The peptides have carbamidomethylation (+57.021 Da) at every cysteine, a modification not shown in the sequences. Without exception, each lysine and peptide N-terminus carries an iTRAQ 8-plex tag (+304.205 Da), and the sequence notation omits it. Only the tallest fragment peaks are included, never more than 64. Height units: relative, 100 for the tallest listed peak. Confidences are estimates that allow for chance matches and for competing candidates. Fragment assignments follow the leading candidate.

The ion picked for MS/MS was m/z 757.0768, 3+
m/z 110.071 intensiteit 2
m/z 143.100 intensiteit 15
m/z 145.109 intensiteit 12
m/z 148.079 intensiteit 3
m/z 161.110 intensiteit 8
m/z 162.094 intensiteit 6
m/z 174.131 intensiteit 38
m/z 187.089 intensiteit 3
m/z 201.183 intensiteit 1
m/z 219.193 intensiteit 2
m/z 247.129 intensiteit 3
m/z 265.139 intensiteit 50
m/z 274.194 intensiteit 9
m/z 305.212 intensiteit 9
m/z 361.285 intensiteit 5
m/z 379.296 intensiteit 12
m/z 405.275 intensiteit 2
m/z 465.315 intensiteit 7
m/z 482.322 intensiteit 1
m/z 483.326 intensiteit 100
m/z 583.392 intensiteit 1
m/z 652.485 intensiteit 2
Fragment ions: 110.071 (imm. H) | 305.212 (whole tag)
Rank 1: LMQTHPDAADTIYGK 60%
Measured neutral mass: 2268.209 Da

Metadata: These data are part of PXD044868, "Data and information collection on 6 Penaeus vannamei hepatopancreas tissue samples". Sample: Penaeus vannamei. Sample conditions: material: hepatopancreas; treatment: white spot syndrome virus infection; time: 12 h post infection. Peptides were generated by digestion with trypsin. The mass spectrometer used for acquisition was Q Exactive HF.